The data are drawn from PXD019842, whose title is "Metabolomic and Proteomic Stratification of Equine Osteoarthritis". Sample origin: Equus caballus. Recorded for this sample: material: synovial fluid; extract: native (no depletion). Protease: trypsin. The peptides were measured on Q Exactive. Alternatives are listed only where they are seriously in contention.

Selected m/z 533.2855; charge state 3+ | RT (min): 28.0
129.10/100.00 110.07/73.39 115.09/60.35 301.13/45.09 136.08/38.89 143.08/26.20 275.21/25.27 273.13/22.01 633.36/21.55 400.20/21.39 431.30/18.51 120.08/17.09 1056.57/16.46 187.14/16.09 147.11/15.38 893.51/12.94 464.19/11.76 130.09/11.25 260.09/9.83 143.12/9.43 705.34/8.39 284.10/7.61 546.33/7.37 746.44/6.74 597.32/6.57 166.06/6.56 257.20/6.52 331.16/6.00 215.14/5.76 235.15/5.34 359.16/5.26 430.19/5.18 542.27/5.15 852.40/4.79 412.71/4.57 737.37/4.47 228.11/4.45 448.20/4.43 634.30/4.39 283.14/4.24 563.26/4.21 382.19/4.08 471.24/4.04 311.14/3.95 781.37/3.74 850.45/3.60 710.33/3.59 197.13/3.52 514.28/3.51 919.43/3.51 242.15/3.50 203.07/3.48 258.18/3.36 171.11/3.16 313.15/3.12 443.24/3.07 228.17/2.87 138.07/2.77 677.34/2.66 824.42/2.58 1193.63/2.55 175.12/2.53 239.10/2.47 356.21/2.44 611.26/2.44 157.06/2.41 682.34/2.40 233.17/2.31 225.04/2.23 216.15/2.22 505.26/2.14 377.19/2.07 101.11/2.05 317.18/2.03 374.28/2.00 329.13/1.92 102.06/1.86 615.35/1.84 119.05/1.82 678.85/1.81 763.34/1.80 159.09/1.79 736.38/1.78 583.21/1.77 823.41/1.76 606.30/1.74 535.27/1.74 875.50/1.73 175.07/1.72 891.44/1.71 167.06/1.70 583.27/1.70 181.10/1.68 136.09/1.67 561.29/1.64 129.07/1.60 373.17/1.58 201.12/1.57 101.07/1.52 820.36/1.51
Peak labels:
147.11,y1 +K
275.21,y2 +K
374.28,y3 +V
431.30,y4 +G
216.15,y4^2
546.33,y5 +D
633.36,y6 +S
317.18,y6^2
746.44,y7 +I
893.51,y8 +F
1056.57,y9 +Y
1193.63,y10 +H
597.32,y10^2
678.85,y11^2 +Y
143.08,b2 +AA
242.15,b3 +V
542.27,b5 +YH
705.34,b6 +Y
852.40,b7 +F
129.10,y1-18
130.09,y1-17
257.20,y2-18
258.18,y2-17
615.35,y6-18
875.50,y8-18
115.09,a2
514.28,a5
677.34,a6
824.42,a7
143.12,internal AV-28
171.11,internal AV
175.07,internal SD-28
201.12,internal IS
203.07,internal SD
228.17,internal VK
260.09,internal SDG
273.13,internal YH-28
283.14,internal YF-28
301.13,internal YH
311.14,internal YF
359.16,internal SDGV
373.17,internal ISDG
400.20,internal VYH
448.20,internal HYF
464.19,internal YHY
471.24,internal AVYH
561.29,internal HYFI
563.26,internal VYHY
611.26,internal YHYF
101.11,immonium K
110.07,immonium H
120.08,immonium F
136.08,immonium Y
Ranked matches:
  AAVYHYFISDGVKK - very high
PTMs: none
Molecular formula: C76H112N18O20
Monoisotopic mass: 1596.8300 Da
Error: +2.9 ppm
Matched intensity: 82%
Cleavages seen: 12 of 13
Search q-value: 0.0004
Source protein: Complement C3 (C3, A0A9L0RG95)
Species: Equus caballus
Stretches of unproven order: none